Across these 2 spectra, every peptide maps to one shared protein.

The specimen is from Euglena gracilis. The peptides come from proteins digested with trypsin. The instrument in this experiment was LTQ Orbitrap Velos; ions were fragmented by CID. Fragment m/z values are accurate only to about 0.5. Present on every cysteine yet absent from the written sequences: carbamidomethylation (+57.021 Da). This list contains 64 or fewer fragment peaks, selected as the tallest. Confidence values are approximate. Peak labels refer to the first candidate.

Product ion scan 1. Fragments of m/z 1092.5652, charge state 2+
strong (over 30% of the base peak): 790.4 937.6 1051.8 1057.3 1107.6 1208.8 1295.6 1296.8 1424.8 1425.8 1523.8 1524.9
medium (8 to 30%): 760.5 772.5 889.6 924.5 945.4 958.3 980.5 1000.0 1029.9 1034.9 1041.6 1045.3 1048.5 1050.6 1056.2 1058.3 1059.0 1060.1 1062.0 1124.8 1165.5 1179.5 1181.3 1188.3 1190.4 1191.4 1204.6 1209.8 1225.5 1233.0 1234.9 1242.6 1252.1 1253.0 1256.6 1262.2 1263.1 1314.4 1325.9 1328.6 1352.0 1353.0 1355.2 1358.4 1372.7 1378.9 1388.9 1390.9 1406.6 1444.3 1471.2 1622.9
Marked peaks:
790.4  y7
937.6  y8 +F
1050.6  y9 +L
1107.6  y10 +G
1208.8  y11 +T
1295.6  y12 +S
1424.8  y13 +E
1523.8  y14 +V
1622.9  y15 +V
760.5  b7
889.6  b8 +E
772.5  y7-H2O
1209.8  y11 M+1
1425.8  y13 M+1
1524.9  y14 M+1
Match: LGVEYVVESTGLFTEADKAR
Assignment confidence: 0.99
Alternative assignments: none in contention

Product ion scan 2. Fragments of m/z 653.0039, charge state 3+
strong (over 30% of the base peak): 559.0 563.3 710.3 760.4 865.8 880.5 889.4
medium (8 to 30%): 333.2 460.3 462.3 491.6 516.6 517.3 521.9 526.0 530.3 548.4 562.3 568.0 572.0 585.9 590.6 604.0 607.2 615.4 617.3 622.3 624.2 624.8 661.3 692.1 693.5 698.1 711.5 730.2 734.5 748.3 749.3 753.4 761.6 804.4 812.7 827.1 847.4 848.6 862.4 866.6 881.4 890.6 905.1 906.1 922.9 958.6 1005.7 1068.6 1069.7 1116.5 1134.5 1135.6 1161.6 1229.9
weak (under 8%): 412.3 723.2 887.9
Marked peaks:
333.2  y3 +ADK
462.3  y4 +E
563.3  y5 +T
710.3  y6 +F
412.3  y7(2+) +L
880.5  y8 +G
491.6  y9(2+) +T
1068.6  y10 +S
562.3  b5
661.3  b6 +V
760.4  b7 +V
889.4  b8 +E
1134.5  b11 +STG
568.0  b11(2+)
698.1  b13(2+) +LF
848.6  b16(2+) +TEA
862.4  y8-H2O
559.0  b11-H2O(2+)
711.5  y6 M+1
761.6  b7 M+1
881.4  y8 M+1
890.6  b8 M+1
1069.7  y10 M+1
1135.6  b11 M+1
Match: LGVEYVVESTGLFTEADK
Assignment confidence: 0.99
Alternative assignments: none in contention

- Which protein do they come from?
  Glyceraldehyde-3-phosphate dehydrogenase (gapC, Q43311).

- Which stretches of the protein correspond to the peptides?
  LGVEYVVESTGLFTEADK (103-120), LGVEYVVESTGLFTEADKAR (103-122).

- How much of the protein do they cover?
  6% of the sequence (20 out of 353 residues).